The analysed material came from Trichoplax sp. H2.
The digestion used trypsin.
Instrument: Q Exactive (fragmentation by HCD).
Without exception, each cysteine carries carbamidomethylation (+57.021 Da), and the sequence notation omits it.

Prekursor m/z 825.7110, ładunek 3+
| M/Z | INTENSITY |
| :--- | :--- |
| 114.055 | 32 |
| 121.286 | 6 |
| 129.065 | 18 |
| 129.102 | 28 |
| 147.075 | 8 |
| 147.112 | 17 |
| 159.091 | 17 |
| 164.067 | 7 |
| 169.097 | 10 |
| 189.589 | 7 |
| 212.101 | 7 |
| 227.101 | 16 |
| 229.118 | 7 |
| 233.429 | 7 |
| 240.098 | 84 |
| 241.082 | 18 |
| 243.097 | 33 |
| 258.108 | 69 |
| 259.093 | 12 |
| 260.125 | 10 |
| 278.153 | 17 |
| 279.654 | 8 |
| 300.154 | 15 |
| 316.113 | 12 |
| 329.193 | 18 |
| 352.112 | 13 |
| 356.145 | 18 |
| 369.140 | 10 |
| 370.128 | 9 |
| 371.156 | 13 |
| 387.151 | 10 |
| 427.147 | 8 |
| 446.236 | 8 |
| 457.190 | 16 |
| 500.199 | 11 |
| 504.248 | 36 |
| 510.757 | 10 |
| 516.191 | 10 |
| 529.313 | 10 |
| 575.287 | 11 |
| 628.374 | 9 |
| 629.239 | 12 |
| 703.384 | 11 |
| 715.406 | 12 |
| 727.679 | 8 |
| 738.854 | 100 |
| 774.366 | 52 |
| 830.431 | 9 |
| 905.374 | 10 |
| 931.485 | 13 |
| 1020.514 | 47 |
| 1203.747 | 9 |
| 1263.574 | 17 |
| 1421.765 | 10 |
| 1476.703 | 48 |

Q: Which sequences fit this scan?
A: (+42.01)-AEQEEADIAPEETPGYKAPEMK (prob. 0.99)

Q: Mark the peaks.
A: 114.055 (b1) | 129.102 (y1-H2O) | 147.112 (y1) | 169.097 (int(AP)) | 227.101 (int(PE)) | 229.118 (int(DI)) | 240.098 (int(EQ-H2O)) | 241.082 (int(EE-H2O)) | 243.097 (b2) | 258.108 (int(EQ)) | 259.093 (int(EE)) | 278.153 (y2) | 300.154 (int(ADI)) | 316.113 (int(EAD)) | 356.145 (int(PEE)) | 369.140 (int(EQE-H2O)) | 371.156 (b3) | 387.151 (int(EQE)) | 446.236 (int(PGYK)) | 457.190 (int(PEET)) | 500.199 (b4) | 504.248 (y4) | 510.757 (y9++) | 516.191 (int(EQEE)) | 575.287 (y5) | 629.239 (b5) | 703.384 (y6) | 738.854 (y13++) | 774.366 (y14++) | 1020.514 (y9) | 1476.703 (y13)